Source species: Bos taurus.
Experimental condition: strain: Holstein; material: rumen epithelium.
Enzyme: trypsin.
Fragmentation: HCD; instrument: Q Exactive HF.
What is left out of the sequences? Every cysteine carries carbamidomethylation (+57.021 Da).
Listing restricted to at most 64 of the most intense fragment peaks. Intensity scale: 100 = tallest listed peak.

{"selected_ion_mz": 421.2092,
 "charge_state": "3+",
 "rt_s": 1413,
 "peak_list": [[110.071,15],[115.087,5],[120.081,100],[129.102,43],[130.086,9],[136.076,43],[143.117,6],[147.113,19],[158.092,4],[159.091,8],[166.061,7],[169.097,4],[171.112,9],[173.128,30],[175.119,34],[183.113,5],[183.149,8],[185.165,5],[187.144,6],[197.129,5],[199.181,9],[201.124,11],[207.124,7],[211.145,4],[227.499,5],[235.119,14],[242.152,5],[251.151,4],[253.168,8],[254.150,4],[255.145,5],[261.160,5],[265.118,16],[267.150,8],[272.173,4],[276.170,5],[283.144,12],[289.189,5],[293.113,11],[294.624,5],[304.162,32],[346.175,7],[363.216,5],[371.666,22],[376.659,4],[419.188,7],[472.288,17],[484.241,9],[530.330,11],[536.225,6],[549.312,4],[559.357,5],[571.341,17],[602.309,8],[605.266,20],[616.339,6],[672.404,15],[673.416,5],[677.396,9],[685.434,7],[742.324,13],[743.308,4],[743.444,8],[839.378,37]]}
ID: FFKPHWDER 0.99
Mods: none
Elemental formula: C61H80N16O14
Monoisotopic mass: 1260.6040 Da
Matched intensity: 41%
Protein match: Serpin H1 (SERPINH1, Q2KJH6)
Organism: Bos taurus
Precursor neutral mass: 1260.606 Da
Cleavage: one end was not made by the enzyme
Order not shown by the fragments: none
Annotated peaks: 110.071 H immonium, 120.081 F immonium, 158.092 y1-NH3, 159.091 W immonium, 175.119 y1, 267.150 a2, 294.624 y4-NH3++, 304.162 y2, 363.216 internal KPH, 371.666 y5++, 419.188 y3, 484.241 y7++, 536.225 internal PHWD, 605.266 y4, 742.324 y5, 839.378 y6